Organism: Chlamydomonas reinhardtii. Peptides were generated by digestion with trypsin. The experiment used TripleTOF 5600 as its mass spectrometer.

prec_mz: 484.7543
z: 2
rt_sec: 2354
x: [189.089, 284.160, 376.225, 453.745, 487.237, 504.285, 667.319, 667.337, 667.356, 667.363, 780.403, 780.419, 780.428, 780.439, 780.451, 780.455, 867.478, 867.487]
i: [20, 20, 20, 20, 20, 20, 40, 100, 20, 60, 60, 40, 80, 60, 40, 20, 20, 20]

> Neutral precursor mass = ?
Multiplying (m/z − 1.00728) by 2 gives a neutral mass of 967.494 Da.

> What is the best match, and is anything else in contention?
TSLYQQTK (prob. 99%)

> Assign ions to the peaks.
189.089 b(2); 284.160 b(3)-18; 376.225 y(3); 504.285 y(4); 667.337 y(5); 780.428 y(6); 867.478 y(7)

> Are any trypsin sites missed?
Count: 0.

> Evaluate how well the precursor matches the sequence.
Error -3.5 ppm vs. calculated m/z 484.7560.

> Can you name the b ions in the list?
b2.